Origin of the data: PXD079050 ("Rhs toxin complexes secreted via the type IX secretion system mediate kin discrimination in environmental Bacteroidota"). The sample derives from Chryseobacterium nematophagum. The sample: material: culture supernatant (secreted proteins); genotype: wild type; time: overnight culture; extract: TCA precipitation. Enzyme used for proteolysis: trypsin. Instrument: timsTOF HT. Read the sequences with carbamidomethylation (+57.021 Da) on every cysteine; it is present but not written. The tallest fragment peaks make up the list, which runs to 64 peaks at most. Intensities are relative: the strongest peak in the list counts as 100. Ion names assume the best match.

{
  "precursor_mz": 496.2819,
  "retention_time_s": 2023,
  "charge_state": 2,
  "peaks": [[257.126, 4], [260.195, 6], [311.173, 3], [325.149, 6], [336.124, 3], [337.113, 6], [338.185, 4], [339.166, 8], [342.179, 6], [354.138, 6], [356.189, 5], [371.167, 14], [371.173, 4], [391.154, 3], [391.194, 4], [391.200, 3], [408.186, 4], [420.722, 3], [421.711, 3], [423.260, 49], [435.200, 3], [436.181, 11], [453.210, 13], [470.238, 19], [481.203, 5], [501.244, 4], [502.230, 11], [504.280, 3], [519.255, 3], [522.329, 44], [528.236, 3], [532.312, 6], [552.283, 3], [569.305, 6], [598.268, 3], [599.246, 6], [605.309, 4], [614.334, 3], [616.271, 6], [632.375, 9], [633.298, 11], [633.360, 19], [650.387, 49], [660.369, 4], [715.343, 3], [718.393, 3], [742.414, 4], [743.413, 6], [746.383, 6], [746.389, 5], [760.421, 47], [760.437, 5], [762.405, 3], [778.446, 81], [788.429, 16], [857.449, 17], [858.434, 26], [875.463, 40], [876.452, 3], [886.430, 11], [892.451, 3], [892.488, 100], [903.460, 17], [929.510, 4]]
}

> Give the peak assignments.
internal QQ: 257.126
y2: 260.195
b3-NH3: 325.149
b3: 342.179
internal NQQ: 371.167
internal QVY: 391.200
y3: 423.260
b4-NH3: 453.210
b4: 470.238
internal QVYL: 504.280
internal QQVY: 519.255
y4: 522.329
b5-NH3: 552.283
b5: 569.305
y5-NH3: 633.360
y5: 650.387
b6-NH3: 715.343
y6: 778.446
y7-NH3: 875.463
y7: 892.488

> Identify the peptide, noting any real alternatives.
* VNQQVYLK, 99%

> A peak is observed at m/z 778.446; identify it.
The ion y6 gives the peak at m/z 778.446; it corresponds to the last 6 residues (QQVYLK), charge 1+.